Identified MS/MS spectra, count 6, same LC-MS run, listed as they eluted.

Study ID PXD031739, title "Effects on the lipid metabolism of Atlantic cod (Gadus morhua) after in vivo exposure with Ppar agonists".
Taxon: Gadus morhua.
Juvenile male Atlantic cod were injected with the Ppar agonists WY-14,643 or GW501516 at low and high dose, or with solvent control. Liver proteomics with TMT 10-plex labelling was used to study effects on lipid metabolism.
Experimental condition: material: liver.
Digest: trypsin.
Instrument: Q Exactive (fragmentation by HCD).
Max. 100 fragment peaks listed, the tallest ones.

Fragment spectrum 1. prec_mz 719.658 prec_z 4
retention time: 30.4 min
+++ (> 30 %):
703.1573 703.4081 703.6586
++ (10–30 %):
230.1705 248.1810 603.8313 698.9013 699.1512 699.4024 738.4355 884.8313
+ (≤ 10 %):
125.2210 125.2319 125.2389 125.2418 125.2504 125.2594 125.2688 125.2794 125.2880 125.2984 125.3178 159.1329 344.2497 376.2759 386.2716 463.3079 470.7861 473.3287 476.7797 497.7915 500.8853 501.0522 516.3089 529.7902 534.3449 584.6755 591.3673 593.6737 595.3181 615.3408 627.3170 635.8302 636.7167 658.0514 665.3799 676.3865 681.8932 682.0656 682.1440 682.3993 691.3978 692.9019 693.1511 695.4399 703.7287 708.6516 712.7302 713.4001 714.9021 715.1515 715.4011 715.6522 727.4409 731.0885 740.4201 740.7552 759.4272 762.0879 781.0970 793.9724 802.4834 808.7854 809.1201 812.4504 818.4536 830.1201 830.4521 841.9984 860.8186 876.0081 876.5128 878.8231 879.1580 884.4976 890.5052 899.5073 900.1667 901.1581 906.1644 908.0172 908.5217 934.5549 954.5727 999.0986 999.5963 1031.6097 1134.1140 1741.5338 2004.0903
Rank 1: (tmt)-RPSGQM(ox)RPDQSK(tmt)PPVFGASK(tmt) as its M+2 isotope (high, 90%)
Protein match: Fumarylacetoacetase (FAH, A0A8C5ASQ3)
Protein's organism: Gadus morhua
Residues the ladder does not order: P2-M6, P8-D9, Q10-K12, P14-V15
Interpreted peaks:
| m/z | ion |
|---|---|
| 230.1705 | intact tag |
| 376.2759 | y1 |
| 386.2716 | b1 |
| 463.3079 | y2 |
| 516.3089 | y8^2 |
| 529.7902 | b7^2 |
| 534.3449 | y3 |
| 591.3673 | y4 |
| 627.3170 | b9-NH3^2 |
| 635.8302 | b9^2 |
| 658.0514 | y14^3 |
| 703.1573 | precursor-CH4SO^4 |
| 703.4081 | precursor-CH4SO^4 iso1 |
| 703.6586 | precursor-CH4SO^4 iso2 |
| 712.7302 | b15^3 |
| 714.9021 | precursor-NH3^4 |
| 715.1515 | precursor-NH3^4 iso1 |
| 715.4011 | precursor-NH3^4 iso2 |
| 715.6522 | precursor-NH3^4 iso3 |
| 738.4355 | y5 |
| 793.9724 | y11-NH3^2 |
| 802.4834 | y11^2 |
| 830.1201 | y19^3 |
| 830.4521 | y19^3 iso1 |
| 908.5217 | y13^2 |
| 934.5549 | y7 |
| 1031.6097 | y8 |

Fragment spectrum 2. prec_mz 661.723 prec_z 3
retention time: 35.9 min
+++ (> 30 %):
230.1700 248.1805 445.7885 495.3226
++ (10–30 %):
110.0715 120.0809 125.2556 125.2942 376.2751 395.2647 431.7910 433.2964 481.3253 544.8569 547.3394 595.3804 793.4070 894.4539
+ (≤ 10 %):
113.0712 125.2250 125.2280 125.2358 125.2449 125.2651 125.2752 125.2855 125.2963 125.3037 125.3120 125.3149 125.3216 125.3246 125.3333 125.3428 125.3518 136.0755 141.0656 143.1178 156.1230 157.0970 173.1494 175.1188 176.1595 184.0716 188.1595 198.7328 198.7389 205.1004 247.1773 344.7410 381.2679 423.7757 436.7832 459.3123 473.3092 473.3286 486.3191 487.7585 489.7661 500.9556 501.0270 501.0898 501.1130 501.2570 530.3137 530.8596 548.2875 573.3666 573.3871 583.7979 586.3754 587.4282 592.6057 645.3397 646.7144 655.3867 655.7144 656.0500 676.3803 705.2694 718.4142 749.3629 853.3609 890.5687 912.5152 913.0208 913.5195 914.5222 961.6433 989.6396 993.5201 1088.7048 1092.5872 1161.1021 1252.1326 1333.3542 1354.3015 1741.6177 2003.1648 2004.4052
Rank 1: (tmt)-K(tmt)TTTVVTMDNGK(tmt) as its M+1 isotope (very high, 99%)
Protein match: Cellular retinoic acid-binding protein 1 (LOC115535639, A0A8C4ZEE4)
Protein's organism: Gadus morhua
Residues the ladder does not order: M8-D9
Interpreted peaks:
| m/z | ion |
|---|---|
| 230.1700 | intact tag |
| 344.7410 | b2^2 |
| 376.2751 | y1 |
| 395.2647 | b3^2 |
| 433.2964 | y2 |
| 436.7832 | b4-H2O^2 |
| 445.7885 | b4^2 |
| 486.3191 | b5-H2O^2 |
| 495.3226 | b5^2 |
| 530.3137 | y3-NH3 |
| 544.8569 | b6^2 |
| 547.3394 | y3 |
| 586.3754 | b7-H2O^2 |
| 587.4282 | b1 |
| 595.3804 | b7^2 |
| 645.3397 | y4-NH3 |
| 655.3867 | precursor-H2O^3 |
| 655.7144 | precursor-NH3^3 |
| 656.0500 | precursor-NH3^3 iso1 |
| 718.4142 | b9^2 |
| 793.4070 | y5 |
| 890.5687 | b4 |
| 894.4539 | y6 |
| 961.6433 | a5 |
| 989.6396 | b5 |
| 993.5201 | y7 |
| 1088.7048 | b6 |
| 1092.5872 | y8 |

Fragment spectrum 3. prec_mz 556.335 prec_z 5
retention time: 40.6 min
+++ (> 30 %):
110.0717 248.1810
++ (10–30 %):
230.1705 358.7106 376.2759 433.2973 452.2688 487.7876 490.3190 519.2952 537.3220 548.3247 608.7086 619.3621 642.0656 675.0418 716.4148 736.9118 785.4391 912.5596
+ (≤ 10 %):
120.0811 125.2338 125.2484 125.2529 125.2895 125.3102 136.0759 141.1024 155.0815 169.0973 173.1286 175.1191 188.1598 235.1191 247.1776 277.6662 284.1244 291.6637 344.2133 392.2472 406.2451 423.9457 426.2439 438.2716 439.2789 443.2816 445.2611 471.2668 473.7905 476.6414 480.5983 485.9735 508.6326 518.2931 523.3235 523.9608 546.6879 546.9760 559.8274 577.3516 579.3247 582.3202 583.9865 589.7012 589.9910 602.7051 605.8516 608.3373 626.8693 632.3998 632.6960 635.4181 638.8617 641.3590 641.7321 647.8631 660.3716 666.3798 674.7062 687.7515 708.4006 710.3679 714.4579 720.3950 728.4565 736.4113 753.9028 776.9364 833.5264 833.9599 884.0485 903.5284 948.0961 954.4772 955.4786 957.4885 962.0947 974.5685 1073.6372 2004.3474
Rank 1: (tmt)-NK(tmt)PNK(tmt)WPITGVHPAN(deam)GK(tmt) as its M+2 isotope (high, 90%)
Protein match: Hexose-6-phosphate dehydrogenase (glucose 1-dehydrogenase) (h6pd, A0A8C4ZNK7)
Protein's organism: Gadus morhua
Residues the ladder does not order: K2-N4, P7-I8
Interpreted peaks:
| m/z | ion |
|---|---|
| 110.0717 | Imm-H |
| 230.1705 | intact tag |
| 284.1244 | internal PAN(deam) |
| 344.2133 | b1 |
| 358.7106 | y5^2 |
| 376.2759 | y1 |
| 423.9457 | b5^3 |
| 433.2973 | y2 |
| 485.9735 | b6^3 |
| 548.3247 | y3 |
| 589.7012 | b9^3 |
| 608.7086 | b10^3 |
| 619.3621 | y4 |
| 635.4181 | b5^2 |
| 641.7321 | b11^3 |
| 642.0656 | b11^3 iso1 |
| 716.4148 | y5 |
| 728.4565 | b6^2 |
| 833.5264 | b8^2 |
| 884.0485 | b9^2 |
| 912.5596 | b4 |
| 962.0947 | b11^2 |

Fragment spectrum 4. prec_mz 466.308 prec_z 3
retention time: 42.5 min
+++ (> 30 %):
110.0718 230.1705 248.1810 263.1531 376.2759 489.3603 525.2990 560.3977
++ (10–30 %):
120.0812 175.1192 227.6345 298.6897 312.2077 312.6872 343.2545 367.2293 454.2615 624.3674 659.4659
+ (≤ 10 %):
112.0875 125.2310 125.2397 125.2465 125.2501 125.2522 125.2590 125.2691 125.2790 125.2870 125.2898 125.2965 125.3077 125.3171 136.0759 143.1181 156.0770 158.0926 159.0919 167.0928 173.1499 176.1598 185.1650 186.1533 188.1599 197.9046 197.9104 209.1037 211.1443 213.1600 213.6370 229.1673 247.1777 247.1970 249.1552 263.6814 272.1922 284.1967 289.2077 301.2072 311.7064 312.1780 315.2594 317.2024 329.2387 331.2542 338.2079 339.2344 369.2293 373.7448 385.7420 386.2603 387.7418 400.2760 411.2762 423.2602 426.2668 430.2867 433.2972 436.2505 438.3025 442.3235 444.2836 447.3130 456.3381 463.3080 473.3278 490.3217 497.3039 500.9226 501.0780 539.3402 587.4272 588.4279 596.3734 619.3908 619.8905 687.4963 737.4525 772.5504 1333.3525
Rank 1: (tmt)-SHAVLVALK(tmt) as its M+1 isotope (very high, 99%)
Protein match: Proteasome subunit alpha type (psma1, A0A8C5A1U5)
Protein's organism: Gadus morhua
Residues the ladder does not order: none
Interpreted peaks:
| m/z | ion |
|---|---|
| 110.0718 | Imm-H |
| 185.1650 | internal VL-CO |
| 209.1037 | internal HA |
| 213.1600 | internal VL |
| 227.6345 | b2^2 |
| 230.1705 | intact tag |
| 263.1531 | b3^2 |
| 272.1922 | y3-NH3^2 |
| 284.1967 | internal AVL |
| 289.2077 | a1 |
| 312.6872 | b4^2 |
| 317.2024 | b1 |
| 369.2293 | b5^2 |
| 376.2759 | y1 |
| 426.2668 | a2 |
| 436.2505 | b2-H2O |
| 454.2615 | b2 |
| 489.3603 | y2 |
| 497.3039 | a3 |
| 525.2990 | b3 |
| 560.3977 | y3 |
| 596.3734 | a4 |
| 624.3674 | b4 |
| 659.4659 | y4 |
| 737.4525 | b5 |
| 772.5504 | y5 |

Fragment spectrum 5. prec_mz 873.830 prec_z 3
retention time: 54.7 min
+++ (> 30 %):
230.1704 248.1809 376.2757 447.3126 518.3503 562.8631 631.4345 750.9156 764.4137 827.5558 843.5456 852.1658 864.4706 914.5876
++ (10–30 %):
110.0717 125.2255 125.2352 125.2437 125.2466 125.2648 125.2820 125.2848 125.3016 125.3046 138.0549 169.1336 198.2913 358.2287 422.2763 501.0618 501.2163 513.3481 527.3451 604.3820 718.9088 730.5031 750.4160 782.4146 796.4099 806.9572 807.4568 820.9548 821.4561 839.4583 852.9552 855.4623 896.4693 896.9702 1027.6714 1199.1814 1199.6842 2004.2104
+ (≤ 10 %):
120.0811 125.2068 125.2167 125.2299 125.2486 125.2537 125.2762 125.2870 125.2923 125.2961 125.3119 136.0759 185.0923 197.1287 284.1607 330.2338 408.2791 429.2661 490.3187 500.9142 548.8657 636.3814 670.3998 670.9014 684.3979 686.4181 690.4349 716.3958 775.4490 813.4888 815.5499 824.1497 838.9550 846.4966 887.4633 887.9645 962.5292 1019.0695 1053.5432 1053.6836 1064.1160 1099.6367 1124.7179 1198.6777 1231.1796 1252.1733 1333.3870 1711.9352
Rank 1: (tmt)-QAGK(tmt)PLAM(ox)C(cam)C(cam)ISPVLAAK(tmt) as its M+1 isotope (very high, 99%)
Protein match: ATP binding cassette subfamily B member 7 (ABCB7, A0A8C5AUM7)
Protein's organism: Gadus morhua
Residues the ladder does not order: G3-K4, P5-L6
Interpreted peaks:
| m/z | ion |
|---|---|
| 230.1704 | intact tag |
| 284.1607 | internal SPV |
| 330.2338 | a1 |
| 358.2287 | b1 |
| 376.2757 | y1 |
| 422.2763 | b4^2 |
| 429.2661 | b2 |
| 447.3126 | y2 |
| 518.3503 | y3 |
| 527.3451 | b6^2 |
| 562.8631 | b7^2 |
| 631.4345 | y4 |
| 636.3814 | b8^2 |
| 716.3958 | b9^2 |
| 730.5031 | y5 |
| 796.4099 | b10^2 |
| 815.5499 | a4 |
| 827.5558 | y6 |
| 843.5456 | b4 |
| 852.1658 | precursor-CH4SO^3 |
| 852.9552 | b11^2 |
| 887.4633 | b12-H2O^2 |
| 887.9645 | b12-NH3^2 |
| 896.4693 | b12^2 |
| 896.9702 | b12^2 iso1 |
| 914.5876 | y7 |
| 1027.6714 | y8 |
| 1053.6836 | b6 |
| 1124.7179 | b7 |
| 1711.9352 | y14-CH4SO |

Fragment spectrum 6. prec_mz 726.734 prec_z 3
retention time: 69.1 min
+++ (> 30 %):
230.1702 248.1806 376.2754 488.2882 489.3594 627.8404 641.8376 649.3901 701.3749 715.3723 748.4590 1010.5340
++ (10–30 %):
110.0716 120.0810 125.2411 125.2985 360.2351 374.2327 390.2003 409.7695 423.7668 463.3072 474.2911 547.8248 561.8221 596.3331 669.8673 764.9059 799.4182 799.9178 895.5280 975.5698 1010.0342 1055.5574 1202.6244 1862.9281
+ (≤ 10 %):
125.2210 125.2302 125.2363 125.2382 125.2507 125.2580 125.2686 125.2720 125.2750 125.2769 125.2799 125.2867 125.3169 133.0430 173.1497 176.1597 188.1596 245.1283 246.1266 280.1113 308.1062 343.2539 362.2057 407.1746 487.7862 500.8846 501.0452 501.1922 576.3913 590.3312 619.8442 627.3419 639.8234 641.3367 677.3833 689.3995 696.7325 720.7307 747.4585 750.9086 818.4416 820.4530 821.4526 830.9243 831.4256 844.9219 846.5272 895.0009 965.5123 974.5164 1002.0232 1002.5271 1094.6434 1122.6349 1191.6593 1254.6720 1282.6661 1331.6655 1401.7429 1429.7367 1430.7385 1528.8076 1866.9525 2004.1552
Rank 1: (tmt)-C(cam)K(tmt)VEFC(cam)FVC(cam)LK(tmt) as its M+1 isotope (very high, 99%)
Residues the ladder does not order: none
Interpreted peaks:
| m/z | ion |
|---|---|
| 120.0810 | Imm-F |
| 133.0430 | Imm-C(cam) |
| 230.1702 | intact tag |
| 280.1113 | internal FC(cam)-CO |
| 308.1062 | internal FC(cam) |
| 362.2057 | a1 |
| 374.2327 | b2^2 |
| 376.2754 | y1 |
| 390.2003 | b1 |
| 407.1746 | internal C(cam)FV |
| 423.7668 | b3^2 |
| 488.2882 | b4^2 |
| 489.3594 | y2 |
| 561.8221 | b5^2 |
| 641.8376 | b6^2 |
| 649.3901 | y3 |
| 715.3723 | b7^2 |
| 720.7307 | precursor-NH3^3 |
| 747.4585 | b2 |
| 748.4590 | y4 |
| 764.9059 | b8^2 |
| 844.9219 | b9^2 |
| 846.5272 | b3 |
| 895.5280 | y5 |
| 975.5698 | b4 |
| 1055.5574 | y6 |
| 1094.6434 | a5 |
| 1122.6349 | b5 |
| 1202.6244 | y7 |
| 1254.6720 | a6 |
| 1282.6661 | b6 |
| 1331.6655 | y8 |
| 1401.7429 | a7 |
| 1429.7367 | b7 |
| 1430.7385 | y9 |
| 1528.8076 | b8 |